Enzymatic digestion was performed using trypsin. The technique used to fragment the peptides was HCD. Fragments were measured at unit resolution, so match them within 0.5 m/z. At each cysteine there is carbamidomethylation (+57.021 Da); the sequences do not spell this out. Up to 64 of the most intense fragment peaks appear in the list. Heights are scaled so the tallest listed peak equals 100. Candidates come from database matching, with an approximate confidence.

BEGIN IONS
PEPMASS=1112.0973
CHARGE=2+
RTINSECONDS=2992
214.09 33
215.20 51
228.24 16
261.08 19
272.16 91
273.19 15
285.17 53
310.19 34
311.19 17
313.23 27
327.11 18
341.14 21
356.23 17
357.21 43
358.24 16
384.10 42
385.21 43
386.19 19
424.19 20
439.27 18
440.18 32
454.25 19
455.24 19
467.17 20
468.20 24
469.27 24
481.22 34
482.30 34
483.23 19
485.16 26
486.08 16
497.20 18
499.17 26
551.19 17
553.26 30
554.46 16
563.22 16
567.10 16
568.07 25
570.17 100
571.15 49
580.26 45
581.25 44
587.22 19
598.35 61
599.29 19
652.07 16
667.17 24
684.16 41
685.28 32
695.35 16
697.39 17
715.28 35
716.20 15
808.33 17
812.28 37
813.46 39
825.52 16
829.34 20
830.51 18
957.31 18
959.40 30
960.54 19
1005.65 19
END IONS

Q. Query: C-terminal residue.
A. Residue: lysine (K).

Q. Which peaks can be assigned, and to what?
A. 310.19 y2 +YK, 570.17 y4 +PY, 684.16 y5 +N, 812.28 y6 +K, 959.40 y7 +F, 813.46 y14 2+, 215.20 b2 +TL, 272.16 b3 +G, 385.21 b4 +I, 499.17 b5 +N, 598.35 b6 +V, 697.39 b7 +V, 825.52 b9 +GA, 553.26 y4-NH3, 667.17 y5-NH3, 481.22 b5-H2O, 580.26 b6-H2O, 808.33 b9-NH3, 571.15 y4 13C, 599.29 b6 13C, 960.54 y7 13C

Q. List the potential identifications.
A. TLGINVVGAPENVFKNPYYK
Match confidence: confident, 99%

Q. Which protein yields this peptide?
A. Iron(3+)-hydroxamate-binding protein FhuD (fhuD, P37580), residues 74 to 93.

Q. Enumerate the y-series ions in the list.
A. y2, y4, y5, y6, y7 and y14.